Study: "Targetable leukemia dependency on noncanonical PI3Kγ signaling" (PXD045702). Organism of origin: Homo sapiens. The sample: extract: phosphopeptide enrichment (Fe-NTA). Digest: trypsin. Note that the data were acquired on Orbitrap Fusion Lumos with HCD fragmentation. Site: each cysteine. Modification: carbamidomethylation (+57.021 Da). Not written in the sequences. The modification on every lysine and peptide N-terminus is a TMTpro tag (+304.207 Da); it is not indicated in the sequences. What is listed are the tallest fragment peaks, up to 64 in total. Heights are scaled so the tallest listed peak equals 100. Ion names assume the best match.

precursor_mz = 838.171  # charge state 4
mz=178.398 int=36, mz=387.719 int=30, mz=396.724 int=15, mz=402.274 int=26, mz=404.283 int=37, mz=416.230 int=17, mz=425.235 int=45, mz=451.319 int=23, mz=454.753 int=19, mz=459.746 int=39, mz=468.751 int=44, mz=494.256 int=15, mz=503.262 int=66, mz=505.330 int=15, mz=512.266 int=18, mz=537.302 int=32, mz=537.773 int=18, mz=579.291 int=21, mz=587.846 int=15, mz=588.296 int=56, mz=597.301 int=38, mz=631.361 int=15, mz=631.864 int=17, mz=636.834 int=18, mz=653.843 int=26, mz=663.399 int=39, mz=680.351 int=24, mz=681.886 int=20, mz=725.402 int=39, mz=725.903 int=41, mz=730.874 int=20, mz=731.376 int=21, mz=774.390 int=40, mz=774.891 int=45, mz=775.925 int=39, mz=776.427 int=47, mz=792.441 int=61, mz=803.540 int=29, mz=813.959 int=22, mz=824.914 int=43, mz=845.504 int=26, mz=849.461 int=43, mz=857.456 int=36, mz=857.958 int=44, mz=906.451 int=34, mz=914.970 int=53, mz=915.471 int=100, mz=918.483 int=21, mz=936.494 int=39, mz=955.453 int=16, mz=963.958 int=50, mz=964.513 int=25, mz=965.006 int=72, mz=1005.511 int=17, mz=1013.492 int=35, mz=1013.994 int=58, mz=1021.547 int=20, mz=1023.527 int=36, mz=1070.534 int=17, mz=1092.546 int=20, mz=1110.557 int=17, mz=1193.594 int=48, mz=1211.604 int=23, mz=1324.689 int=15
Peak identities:
451.319 → y1
803.540 → y4
402.274 → y4^2+
636.834 → y9^2+
680.351 → y10^2+
730.874 → y11^2+
774.390 → y12^2+
824.914 → y13^2+
906.451 → y14^2+
963.958 → y15^2+
1013.492 → y16^2+
404.283 → b1
505.330 → b2
663.399 → b4
792.441 → b5
849.461 → b6
936.494 → b7
1023.527 → b8
1110.557 → b9
1211.604 → b10
1324.689 → b11
587.846 → y9-H3PO4^2+
631.361 → y10-H3PO4^2+
681.886 → y11-H3PO4^2+
725.402 → y12-H3PO4^2+
775.925 → y13-H3PO4^2+
857.456 → y14-H3PO4^2+
914.970 → y15-H3PO4^2+
955.453 → y15-NH3^2+
964.513 → y16-H3PO4^2+
918.483 → b7-H2O
1005.511 → b8-H2O
1092.546 → b9-H2O
1193.594 → b10-H2O
631.864 → y10-H3PO4^2+ isotope
725.903 → y12-H3PO4^2+ isotope
731.376 → y11^2+ isotope
774.891 → y12^2+ isotope
776.427 → y13-H3PO4^2+ isotope
857.958 → y14-H3PO4^2+ isotope
915.471 → y15-H3PO4^2+ isotope
1013.994 → y16^2+ isotope
Best match: VTGTEGSSSTLVDYTSTSSTGGS[+79.9663]PVRK
Reliability: 0.60
Not ruled out: VTGTEGSSSTLVDYTSTSS[+79.9663]TGGSPVRK, probability 0.25; VTGTEGSSSTLVDYTSTSST[+79.9663]GGSPVRK, probability 0.15
Protein match: E3 ubiquitin-protein ligase RBBP6 (RBBP6, Q7Z6E9)
Residues: 1255-1281
Taxon: Homo sapiens
Measured neutral mass: 3348.655 Da